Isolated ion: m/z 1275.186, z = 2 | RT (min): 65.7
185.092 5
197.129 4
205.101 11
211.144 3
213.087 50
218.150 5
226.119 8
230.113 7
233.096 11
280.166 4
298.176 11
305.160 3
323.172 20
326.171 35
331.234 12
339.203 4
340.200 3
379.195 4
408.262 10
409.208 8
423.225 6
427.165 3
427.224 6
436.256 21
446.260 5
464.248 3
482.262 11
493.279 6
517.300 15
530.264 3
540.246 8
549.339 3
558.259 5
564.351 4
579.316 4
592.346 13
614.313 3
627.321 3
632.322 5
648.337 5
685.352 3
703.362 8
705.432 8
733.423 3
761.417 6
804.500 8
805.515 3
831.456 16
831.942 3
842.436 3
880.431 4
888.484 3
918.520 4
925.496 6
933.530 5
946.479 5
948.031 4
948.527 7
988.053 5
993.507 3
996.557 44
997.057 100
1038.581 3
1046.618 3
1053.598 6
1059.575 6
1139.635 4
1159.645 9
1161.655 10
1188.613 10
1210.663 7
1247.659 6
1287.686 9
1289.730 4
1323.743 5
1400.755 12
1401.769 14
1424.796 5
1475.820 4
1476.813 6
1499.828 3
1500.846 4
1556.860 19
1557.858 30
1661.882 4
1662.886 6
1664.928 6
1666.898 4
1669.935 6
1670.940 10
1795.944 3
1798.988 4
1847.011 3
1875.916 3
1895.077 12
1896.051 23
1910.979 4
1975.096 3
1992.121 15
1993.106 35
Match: TMPDLPPQIGVLVELDKADADLAK - very strong
Mods: none; Monoisotopic mass: 2548.3458 Da; Share of listed intensity explained: 59%; Cleavages seen: 18 of 23; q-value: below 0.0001; Observed mass: 2548.357 Da
Fragment annotation:
| m/z | ion |
|---|---|
| 205.101 | a2 |
| 218.150 | y2 |
| 233.096 | b2 |
| 323.172 | int(PPQ) |
| 326.171 | int(PDL) |
| 331.234 | y3 |
| 339.203 | int(PQI) |
| 423.225 | int(PDLP) |
| 427.165 | b4-18 |
| 436.256 | int(LPPQ) |
| 446.260 | y4 |
| 493.279 | int(PPQIG) |
| 517.300 | y5 |
| 530.264 | a5 |
| 540.246 | b5-18 |
| 558.259 | b5 |
| 592.346 | int(PPQIGV) |
| 614.313 | y6-18 |
| 632.322 | y6 |
| 648.337 | int(PDLPPQ) |
| 685.352 | y7-18 |
| 703.362 | y7 |
| 831.456 | y8 |
| 880.431 | b8 |
| 946.479 | y9 |
| 948.031 | y18(2+) |
| 948.527 | y18(2+) 13C |
| 988.053 | y19-17(2+) |
| 993.507 | b9 |
| 996.557 | y19(2+) |
| 997.057 | y19(2+) 13C |
| 1059.575 | y10 |
| 1188.613 | y11 |
| 1287.686 | y12 |
| 1400.755 | y13 |
| 1401.769 | y13 13C |
| 1499.828 | y14 |
| 1556.860 | y15 |
| 1557.858 | y15 13C |
| 1669.935 | y16 |
| 1670.940 | y16 13C |
| 1847.011 | b17 |
| 1895.077 | y18 |
| 1975.096 | y19-17 |
| 1992.121 | y19 |

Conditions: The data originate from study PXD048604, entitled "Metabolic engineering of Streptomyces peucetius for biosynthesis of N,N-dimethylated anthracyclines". Sample: Streptomyces peucetius subsp. caesius. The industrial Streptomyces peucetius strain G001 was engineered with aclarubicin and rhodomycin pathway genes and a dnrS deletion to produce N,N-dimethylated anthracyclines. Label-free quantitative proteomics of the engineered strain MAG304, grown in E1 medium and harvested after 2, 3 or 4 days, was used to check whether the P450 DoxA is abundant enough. Biomass lysed in SDS buffer, chloroform-methanol precipitation, RapiGest, DTT/iodoacetamide, trypsin digestion, StageTip C18 desalting; nanoLC (HSS T3 C18) on Q Exactive HF, positive DDA, MaxQuant LFQ. The digest was prepared with trypsin. Precursors were fragmented using HCD; instrument: Q Exactive HF.